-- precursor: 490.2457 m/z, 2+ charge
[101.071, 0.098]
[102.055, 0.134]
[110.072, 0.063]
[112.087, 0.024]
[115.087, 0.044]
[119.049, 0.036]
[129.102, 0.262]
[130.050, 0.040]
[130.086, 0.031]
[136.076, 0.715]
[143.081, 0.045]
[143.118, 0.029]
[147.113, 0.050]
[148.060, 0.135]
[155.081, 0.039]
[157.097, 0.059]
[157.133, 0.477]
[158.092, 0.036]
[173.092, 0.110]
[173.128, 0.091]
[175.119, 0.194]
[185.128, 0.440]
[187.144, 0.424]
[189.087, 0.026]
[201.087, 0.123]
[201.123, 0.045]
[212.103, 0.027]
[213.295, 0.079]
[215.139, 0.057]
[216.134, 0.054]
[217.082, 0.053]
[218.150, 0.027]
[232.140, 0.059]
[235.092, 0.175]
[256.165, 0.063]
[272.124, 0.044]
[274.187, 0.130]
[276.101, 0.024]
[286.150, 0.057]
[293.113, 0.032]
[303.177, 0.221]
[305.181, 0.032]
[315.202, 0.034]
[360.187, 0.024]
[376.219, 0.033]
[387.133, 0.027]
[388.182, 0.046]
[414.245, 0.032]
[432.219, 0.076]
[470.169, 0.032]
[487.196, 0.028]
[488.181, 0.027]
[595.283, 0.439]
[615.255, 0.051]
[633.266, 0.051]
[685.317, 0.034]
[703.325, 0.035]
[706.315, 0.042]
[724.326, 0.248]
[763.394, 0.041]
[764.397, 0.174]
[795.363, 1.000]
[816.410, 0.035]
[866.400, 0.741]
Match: IAAEYEQR
Assignment confidence: almost certain, 99%
Runners-up: none
Mods: none
Elemental formula: C42H66N12O15
Monoisotopic mass: 978.4771 Da
Share of listed intensity explained: 66%
Cleavages seen: 7 of 7
Order not shown by the fragments: none
Peaks accounted for: 795.363 [y6] | 866.400 [y7] | 136.076 [immonium Y] | 157.133 [a2] | 185.128 [b2] | 595.283 [y4] | 724.326 [y5] | 303.177 [y2] | 175.119 [y1] | 102.055 [immonium E] | 201.087 [int AE] | 173.092 [int AE-CO] | 101.071 [immonium Q] | 432.219 [y3] | 256.165 [b3] | 286.150 [y2-NH3] | 143.081 [int AA] | 272.124 [int AAE] | 115.087 [int AA-CO] | 706.315 [y5-H2O] | 158.092 [y1-NH3] | 293.113 [int EY] | 112.087 [immonium R-NH3]

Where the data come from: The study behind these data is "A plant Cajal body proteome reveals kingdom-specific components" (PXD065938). organism=Nicotiana benthamiana. Sample details: material: leaf; extract: streptavidin-enriched biotinylated proteins; treatment: biotin labelling; method: Q Exactive HF, top7; pooled peak list. The digesting enzyme was trypsin. These are deconvoluted peaks, so an ion of higher charge, the precursor included, can appear at its 1+ m/z.